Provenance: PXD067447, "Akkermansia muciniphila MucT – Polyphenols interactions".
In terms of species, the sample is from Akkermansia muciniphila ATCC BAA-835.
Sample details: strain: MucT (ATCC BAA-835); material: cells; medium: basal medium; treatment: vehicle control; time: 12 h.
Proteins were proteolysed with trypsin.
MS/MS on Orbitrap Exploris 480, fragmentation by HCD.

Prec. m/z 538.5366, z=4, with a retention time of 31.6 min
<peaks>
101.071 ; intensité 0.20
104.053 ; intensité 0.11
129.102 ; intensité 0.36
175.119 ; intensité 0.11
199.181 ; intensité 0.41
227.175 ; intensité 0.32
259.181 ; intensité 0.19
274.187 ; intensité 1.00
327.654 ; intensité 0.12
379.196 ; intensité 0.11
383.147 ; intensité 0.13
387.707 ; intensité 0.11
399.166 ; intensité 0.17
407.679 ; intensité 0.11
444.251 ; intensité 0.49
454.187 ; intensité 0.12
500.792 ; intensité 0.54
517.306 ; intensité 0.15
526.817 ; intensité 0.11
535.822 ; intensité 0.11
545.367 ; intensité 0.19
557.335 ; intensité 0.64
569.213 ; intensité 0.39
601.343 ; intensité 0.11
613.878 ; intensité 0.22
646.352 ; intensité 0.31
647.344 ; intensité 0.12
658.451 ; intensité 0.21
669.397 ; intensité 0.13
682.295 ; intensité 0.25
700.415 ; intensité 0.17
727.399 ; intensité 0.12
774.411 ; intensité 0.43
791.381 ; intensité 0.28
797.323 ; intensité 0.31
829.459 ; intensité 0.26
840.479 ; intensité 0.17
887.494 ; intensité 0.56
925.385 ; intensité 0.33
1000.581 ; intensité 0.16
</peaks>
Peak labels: 175.119 = y1 +R, 274.187 = y2 +V, 517.306 = y4 +KD, 646.352 = y5 +E, 774.411 = y6 +Q, 387.707 = y6²⁺, 887.494 = y7 +L, 444.251 = y7²⁺, 1000.581 = y8 +I, 500.792 = y8²⁺, 557.335 = y9²⁺ +L, 613.878 = y10²⁺ +L, 383.147 = b3 +MNH, 454.187 = b4 +A, 569.213 = b5 +D, 682.295 = b6 +L, 797.323 = b7 +D, 399.166 = b7²⁺, 925.385 = b8 +Q, 379.196 = y6-NH3²⁺, 669.397 = y11-NH3²⁺, 199.181 = int. LL-CO, 227.175 = int. LL, 101.071 = imm(Q), 104.053 = imm(M)
Suggested sequence: MNHADLDQLLILQEKDVR, probability 0.99
Modified residues: none
Calculated monoisotopic mass: 2150.1154 Da
Precursor mass error: +0.9 ppm
Backbone bonds with an ion: 14 of 17
Protein: Uncharacterized protein (Amuc_0574, B2UPD4)
Protein positions: 7-24
Species: Akkermansia muciniphila
Observed mass: 2150.117 Da
Specificity: one end was not made by the enzyme
Stretches of unproven order: M1-H3, K15-D16